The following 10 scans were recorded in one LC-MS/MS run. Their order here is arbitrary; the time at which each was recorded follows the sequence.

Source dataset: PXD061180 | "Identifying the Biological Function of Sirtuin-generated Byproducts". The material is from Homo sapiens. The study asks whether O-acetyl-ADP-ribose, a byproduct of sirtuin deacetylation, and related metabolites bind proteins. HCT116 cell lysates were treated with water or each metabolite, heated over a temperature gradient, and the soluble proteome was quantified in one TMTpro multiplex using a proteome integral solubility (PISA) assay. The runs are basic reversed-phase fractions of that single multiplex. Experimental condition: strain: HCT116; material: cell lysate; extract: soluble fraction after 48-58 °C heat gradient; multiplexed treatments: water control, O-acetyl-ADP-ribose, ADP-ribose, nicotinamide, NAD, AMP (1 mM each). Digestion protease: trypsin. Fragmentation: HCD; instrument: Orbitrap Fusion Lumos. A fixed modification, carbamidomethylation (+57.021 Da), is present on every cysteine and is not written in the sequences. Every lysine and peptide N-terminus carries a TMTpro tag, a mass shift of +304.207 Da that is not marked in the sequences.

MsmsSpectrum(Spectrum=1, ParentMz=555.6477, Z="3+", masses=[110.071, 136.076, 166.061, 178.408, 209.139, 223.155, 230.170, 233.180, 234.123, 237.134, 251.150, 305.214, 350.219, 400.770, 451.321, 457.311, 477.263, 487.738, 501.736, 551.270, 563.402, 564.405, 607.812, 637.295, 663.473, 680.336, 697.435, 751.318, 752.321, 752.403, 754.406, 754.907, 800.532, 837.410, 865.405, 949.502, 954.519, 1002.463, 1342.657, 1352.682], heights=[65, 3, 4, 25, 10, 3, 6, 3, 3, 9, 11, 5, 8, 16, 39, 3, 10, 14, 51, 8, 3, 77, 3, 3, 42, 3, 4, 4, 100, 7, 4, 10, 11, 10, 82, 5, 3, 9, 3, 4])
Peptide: GDCDIHVLK, high
What each peak is: 451.321: y1, 564.405: y2, 663.473: y3, 800.532: y4, 400.770: y4^2+, 457.311: y5^2+, 477.263: b2, 637.295: b3, 752.321: b4, 865.405: b5, 1002.463: b6, 501.736: b6^2+, 551.270: b7^2+, 607.812: b8^2+, 837.410: a5, 209.139: HV-CO internal, 223.155: IH-CO internal, 237.134: HV internal, 251.150: IH internal, 350.219: IHV internal, 110.071: immonium H, 305.214: tag ion
Elution time: 24.9 minutes

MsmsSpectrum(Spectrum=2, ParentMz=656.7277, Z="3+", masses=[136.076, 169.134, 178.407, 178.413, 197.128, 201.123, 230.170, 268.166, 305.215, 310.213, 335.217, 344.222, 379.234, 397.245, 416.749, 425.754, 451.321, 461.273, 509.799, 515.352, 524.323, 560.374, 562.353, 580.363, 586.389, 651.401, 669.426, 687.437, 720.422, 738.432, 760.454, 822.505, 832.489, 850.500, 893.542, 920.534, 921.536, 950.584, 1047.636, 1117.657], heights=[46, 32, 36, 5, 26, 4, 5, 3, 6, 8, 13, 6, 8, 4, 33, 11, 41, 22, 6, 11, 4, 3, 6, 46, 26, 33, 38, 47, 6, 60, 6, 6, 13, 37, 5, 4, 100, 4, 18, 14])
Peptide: PLATYAPVISAEK, high
What each peak is: 451.321: y1, 580.363: y2, 651.401: y3, 738.432: y4, 950.584: y6, 1047.636: y7, 524.323: y7^2+, 515.352: b2, 586.389: b3, 687.437: b4, 850.500: b5, 921.536: b6, 1117.657: b8, 562.353: y2-H2O, 720.422: y4-H2O, 669.426: b4-H2O, 832.489: b5-H2O, 822.505: a5, 893.542: a6, 169.134: PV-CO internal, 197.128: PV internal, 201.123: IS internal, 268.166: APV internal, 310.213: PVI internal, 397.245: PVIS internal, 136.076: immonium Y, 305.215: tag ion
Elution time: 66.3 minutes

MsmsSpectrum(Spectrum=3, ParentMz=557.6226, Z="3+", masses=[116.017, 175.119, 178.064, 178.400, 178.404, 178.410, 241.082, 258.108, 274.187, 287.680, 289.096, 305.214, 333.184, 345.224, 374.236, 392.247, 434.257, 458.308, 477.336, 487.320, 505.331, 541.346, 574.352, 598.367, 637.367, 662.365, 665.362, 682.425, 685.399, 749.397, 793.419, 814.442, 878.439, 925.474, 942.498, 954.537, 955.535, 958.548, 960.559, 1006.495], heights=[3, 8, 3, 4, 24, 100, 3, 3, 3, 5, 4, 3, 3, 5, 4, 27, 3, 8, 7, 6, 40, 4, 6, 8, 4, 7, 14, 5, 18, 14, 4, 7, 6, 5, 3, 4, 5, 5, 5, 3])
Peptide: SICQESGM[Oxidation]LAVR, high
What each peak is: 175.119: y1, 274.187: y2, 345.224: y3, 458.308: y4, 662.365: y6, 749.397: y7, 878.439: y8, 1006.495: y9, 392.247: b1, 505.331: b2, 665.362: b3, 793.419: b4, 541.346: y5-CH4SO, 598.367: y6-CH4SO, 685.399: y7-CH4SO, 814.442: y8-CH4SO, 942.498: y9-CH4SO, 487.320: b2-H2O, 477.336: a2, 637.367: a3, 305.214: tag ion
Elution time: 20.2 minutes

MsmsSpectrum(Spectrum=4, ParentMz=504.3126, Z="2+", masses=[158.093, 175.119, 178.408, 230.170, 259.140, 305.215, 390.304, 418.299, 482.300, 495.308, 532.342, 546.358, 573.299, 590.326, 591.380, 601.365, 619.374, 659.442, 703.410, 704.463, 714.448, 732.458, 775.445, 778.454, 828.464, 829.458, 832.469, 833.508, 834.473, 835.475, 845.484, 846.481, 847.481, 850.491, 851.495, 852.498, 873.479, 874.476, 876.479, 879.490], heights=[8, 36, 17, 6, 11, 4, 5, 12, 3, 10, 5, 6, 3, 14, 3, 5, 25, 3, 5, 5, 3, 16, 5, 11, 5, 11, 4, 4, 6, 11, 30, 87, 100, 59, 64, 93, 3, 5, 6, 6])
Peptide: LGGSLTR, high
What each peak is: 175.119: y1, 590.326: y6, 418.299: b1, 532.342: b3, 619.374: b4, 732.458: b5, 833.508: b6, 158.093: y1-NH3, 259.140: y2-NH3, 573.299: y6-NH3, 601.365: b4-H2O, 714.448: b5-H2O, 390.304: a1, 591.380: a4, 704.463: a5, 495.308: precursor-H2O^2+, 305.215: tag ion
Elution time: 16.3 minutes

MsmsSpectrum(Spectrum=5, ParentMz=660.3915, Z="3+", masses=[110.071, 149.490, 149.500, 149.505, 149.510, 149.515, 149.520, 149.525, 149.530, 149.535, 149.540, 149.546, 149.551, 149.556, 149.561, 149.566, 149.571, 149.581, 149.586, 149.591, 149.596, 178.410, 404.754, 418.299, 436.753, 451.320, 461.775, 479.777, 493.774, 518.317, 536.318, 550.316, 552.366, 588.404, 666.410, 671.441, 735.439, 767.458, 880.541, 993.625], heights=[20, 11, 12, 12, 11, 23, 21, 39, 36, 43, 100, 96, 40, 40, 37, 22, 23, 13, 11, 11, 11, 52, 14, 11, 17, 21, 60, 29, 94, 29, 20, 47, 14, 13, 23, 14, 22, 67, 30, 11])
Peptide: ILGM[Oxidation]HNLITNTK, high
What each peak is: 451.320: y1, 552.366: y2, 666.410: y3, 767.458: y4, 880.541: y5, 993.625: y6, 418.299: b1, 588.404: b3, 735.439: b4, 436.753: b5^2+, 493.774: b6^2+, 550.316: b7^2+, 671.441: b4-CH4SO, 110.071: immonium H
Elution time: 41.5 minutes

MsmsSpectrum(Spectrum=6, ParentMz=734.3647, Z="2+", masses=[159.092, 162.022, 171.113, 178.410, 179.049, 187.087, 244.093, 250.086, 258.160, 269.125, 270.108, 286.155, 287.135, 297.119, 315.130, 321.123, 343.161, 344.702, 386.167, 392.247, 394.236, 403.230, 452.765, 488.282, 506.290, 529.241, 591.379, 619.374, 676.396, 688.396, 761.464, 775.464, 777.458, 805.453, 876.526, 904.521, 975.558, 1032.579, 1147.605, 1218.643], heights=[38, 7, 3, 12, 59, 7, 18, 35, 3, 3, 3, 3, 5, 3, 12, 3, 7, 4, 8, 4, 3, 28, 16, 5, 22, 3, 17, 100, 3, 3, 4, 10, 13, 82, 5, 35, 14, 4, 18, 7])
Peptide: SNIWVAGDAAC, high
What each peak is: 179.049: y1, 250.086: y2, 321.123: y3, 392.247: b1, 506.290: b2, 619.374: b3, 805.453: b4, 904.521: b5, 975.558: b6, 1032.579: b7, 1147.605: b8, 1218.643: b9, 488.282: b2-H2O, 591.379: a3, 777.458: a4, 876.526: a5, 171.113: VA internal, 244.093: AGD internal, 258.160: WV-CO internal, 286.155: WV internal, 315.130: AGDA internal, 343.161: VAGD internal, 159.092: immonium W
Elution time: 40.5 minutes

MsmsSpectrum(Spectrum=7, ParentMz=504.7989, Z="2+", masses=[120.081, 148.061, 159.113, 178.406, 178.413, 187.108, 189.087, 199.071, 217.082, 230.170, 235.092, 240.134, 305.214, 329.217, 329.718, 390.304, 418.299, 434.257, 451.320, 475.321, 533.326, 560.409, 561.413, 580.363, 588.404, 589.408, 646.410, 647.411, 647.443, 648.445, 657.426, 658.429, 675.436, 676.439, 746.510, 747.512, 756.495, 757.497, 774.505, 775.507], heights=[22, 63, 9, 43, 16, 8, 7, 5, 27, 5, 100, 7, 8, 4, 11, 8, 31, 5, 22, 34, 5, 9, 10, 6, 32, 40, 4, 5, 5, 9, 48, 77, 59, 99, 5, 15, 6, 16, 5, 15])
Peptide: IGLSVSE, high
What each peak is: 148.061: y1, 235.092: y2, 418.299: b1, 475.321: b2, 588.404: b3, 675.436: b4, 774.505: b5, 217.082: y2-H2O, 657.426: b4-H2O, 756.495: b5-H2O, 390.304: a1, 560.409: a3, 647.443: a4, 746.510: a5, 159.113: SV-CO internal, 187.108: SV internal, 305.214: tag ion
Elution time: 40.7 minutes

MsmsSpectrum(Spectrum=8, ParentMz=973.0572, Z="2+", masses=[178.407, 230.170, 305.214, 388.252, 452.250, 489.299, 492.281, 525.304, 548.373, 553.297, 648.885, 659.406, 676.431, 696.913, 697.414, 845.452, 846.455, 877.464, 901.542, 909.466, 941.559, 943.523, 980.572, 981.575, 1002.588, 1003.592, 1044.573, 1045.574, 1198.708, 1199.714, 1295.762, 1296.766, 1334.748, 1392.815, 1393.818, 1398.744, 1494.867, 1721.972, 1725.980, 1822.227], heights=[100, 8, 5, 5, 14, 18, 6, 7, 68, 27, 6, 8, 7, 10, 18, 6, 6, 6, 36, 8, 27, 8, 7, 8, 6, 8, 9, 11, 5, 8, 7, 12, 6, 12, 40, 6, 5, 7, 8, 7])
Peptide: M[Oxidation]TPPPVTPQQPK, high
What each peak is: 548.373: y2, 676.431: y3, 901.542: y5, 1002.588: y6, 1198.708: y8, 1295.762: y9, 1392.815: y10, 696.913: y10^2+, 452.250: b1, 553.297: b2, 943.523: b6, 1044.573: b7, 659.406: y3-NH3, 489.299: b2-CH4SO, 980.572: b7-CH4SO, 525.304: a2, 492.281: PPPVT internal, 305.214: tag ion, 981.575: b7-CH4SO 13C, 1003.592: y6 13C, 1045.574: b7 13C, 1296.766: y9 13C
Elution time: 18.6 minutes

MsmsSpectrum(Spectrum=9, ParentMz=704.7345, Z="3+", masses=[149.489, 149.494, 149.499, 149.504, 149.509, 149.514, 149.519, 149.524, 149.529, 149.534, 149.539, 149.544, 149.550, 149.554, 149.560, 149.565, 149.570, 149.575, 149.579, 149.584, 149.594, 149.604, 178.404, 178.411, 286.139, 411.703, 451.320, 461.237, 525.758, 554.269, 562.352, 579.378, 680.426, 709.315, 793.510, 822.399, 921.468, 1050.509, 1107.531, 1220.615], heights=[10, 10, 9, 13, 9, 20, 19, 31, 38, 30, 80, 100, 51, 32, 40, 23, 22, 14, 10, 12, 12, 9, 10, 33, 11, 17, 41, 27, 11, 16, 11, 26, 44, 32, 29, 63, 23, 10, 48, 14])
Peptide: DCELVEGLVLTQK, high
What each peak is: 451.320: y1, 579.378: y2, 680.426: y3, 793.510: y4, 709.315: b3, 822.399: b4, 921.468: b5, 1050.509: b6, 1107.531: b7, 1220.615: b8, 562.352: y2-NH3, 286.139: VEG internal
Elution time: 75.0 minutes

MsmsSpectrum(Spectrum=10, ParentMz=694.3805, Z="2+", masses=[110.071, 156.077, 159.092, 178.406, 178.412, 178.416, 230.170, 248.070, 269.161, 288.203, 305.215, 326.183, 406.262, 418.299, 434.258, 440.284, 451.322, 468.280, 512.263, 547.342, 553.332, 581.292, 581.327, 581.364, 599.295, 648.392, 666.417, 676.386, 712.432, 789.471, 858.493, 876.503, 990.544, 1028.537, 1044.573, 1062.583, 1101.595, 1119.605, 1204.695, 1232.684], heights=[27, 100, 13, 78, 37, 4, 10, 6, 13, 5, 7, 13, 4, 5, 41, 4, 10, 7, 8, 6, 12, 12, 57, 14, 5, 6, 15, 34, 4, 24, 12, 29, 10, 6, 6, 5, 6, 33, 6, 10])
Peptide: ELEISWGLH, high
What each peak is: 156.077: y1, 269.161: y2, 326.183: y3, 512.263: y4, 599.295: y5, 434.258: b1, 547.342: b2, 676.386: b3, 789.471: b4, 876.503: b5, 1062.583: b6, 1119.605: b7, 1232.684: b8, 858.493: b5-H2O, 1044.573: b6-H2O, 1101.595: b7-H2O, 406.262: a1, 648.392: a3, 1204.695: a8, 110.071: immonium H, 159.092: immonium W, 305.215: tag ion
Elution time: 67.0 minutes